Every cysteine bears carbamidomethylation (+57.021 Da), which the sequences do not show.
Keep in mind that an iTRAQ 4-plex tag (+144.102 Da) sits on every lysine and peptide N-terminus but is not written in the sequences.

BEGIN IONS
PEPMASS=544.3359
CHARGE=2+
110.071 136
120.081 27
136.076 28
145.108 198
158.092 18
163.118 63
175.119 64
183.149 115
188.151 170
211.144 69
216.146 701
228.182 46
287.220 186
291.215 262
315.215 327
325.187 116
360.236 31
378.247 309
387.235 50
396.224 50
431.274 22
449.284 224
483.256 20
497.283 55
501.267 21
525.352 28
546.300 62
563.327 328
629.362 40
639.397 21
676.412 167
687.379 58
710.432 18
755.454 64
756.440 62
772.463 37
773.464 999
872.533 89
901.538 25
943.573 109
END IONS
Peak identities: 291.22 y1 +K, 378.25 y2 +S, 449.28 y3 +A, 563.33 y4 +N, 676.41 y5 +L, 773.46 y6 +P, 387.24 y6++, 872.53 y7 +V, 216.15 b1 +A, 315.22 b2 +V, 525.35 b4 +PL, 639.40 b5 +N, 710.43 b6 +A, 360.24 y2-H2O, 431.27 y3-H2O, 546.30 y4-NH3, 755.45 y6-H2O, 756.44 y6-NH3, 188.15 a1, 287.22 a2, 183.15 internal PL-CO, 211.14 internal PL, 325.19 internal PLN, 396.22 internal PLNA, 483.26 internal PLNAS, 145.11 tag ion
Best candidate: AVPLNASK - near certain, 99%
Mods: only the fixed ones
Chemical formula: C43[13C]6H86N12[15N]2O13
Precursor error: -6.3 ppm
Intensity explained: 87%
Cleavages seen: 7 of 7
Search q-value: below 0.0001
Taxon: Mus musculus
Measured neutral mass: 1086.657 Da
Order taken from the database: none

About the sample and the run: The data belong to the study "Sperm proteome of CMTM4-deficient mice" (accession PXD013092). The analysed material came from Mus musculus. Sample details: material: sperm; itraq mix: Cmtm4 knockout and wild type. Proteolysis was carried out with trypsin. Instrument of acquisition: Q Exactive.